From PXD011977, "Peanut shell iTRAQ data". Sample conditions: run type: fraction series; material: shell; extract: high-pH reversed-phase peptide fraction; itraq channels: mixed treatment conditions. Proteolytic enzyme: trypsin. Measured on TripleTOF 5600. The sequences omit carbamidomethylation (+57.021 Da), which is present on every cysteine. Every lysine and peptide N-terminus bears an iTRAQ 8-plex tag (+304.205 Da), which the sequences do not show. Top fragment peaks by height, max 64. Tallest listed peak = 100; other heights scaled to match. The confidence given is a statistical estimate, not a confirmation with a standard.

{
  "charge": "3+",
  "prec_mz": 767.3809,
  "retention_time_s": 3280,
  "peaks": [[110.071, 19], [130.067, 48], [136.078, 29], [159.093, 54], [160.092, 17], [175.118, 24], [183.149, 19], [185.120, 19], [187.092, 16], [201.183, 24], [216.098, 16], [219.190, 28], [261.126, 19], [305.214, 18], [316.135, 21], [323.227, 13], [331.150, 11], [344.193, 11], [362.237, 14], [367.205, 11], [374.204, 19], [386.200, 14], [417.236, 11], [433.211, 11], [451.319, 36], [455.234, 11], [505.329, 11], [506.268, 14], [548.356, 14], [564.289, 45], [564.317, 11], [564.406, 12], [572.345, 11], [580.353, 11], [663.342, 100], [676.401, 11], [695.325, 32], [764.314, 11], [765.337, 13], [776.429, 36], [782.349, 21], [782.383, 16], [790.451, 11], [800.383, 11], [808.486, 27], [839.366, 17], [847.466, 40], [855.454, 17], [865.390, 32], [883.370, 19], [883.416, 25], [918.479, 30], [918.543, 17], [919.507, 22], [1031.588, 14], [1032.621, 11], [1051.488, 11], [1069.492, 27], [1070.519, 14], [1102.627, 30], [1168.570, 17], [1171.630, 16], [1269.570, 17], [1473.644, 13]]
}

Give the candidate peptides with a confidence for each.
1. GSDMSTWEAIAAIPYLDR (prob. 99%)

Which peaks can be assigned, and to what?
663.342 is y5 | 159.093 is immonium W | 564.289 is b3 | 847.466 is y7 | 776.429 is y6 | 865.390 is b6-H2O | 695.325 is b4 | 1102.627 is y10 | 136.078 is immonium Y | 1069.492 is b7 | 883.416 is b6 | 175.118 is y1 | 374.204 is IPY internal | 305.214 is cleaved tag | 1269.570 is b9 | 362.237 is b1 | 386.200 is y3-NH3 | 1031.588 is y9 | 1051.488 is b7-H2O